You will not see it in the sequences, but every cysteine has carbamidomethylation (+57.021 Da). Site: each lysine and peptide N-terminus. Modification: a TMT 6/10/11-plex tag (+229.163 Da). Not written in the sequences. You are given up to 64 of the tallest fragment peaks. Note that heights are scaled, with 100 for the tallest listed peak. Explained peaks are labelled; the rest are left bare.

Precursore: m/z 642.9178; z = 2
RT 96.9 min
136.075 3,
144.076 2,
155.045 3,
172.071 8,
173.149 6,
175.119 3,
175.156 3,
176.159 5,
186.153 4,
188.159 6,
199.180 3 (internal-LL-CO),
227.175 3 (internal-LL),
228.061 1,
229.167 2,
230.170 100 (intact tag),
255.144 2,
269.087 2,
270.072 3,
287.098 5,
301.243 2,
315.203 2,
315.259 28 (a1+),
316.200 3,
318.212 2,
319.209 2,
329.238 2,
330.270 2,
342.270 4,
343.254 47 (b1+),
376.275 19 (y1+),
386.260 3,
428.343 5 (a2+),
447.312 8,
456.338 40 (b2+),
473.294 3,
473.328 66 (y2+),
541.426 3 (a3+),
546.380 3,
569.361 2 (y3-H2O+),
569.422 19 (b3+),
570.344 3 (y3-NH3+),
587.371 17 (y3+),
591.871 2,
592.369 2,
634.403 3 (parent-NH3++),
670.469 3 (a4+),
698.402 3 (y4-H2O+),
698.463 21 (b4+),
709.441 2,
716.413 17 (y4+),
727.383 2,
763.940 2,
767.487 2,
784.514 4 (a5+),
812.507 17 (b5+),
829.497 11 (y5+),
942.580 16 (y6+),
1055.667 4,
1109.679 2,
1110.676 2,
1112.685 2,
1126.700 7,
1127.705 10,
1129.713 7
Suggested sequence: LLLENPK (moderate, 80%) / ILIENPK (very low, 15%)
The I/L forms fit the peaks equally well.
Observed mass: 1283.821 Da

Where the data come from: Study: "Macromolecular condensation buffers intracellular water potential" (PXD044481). The sample originates from Mus musculus. Recorded for this sample: material: primary lung fibroblasts; tmt channels: control, hypoosmotic, hyperosmotic, low temperature, high temperature (duplicates) mixed in one run. Enzyme: trypsin. For these measurements the instrument was Q Exactive and fragmentation was done by HCD.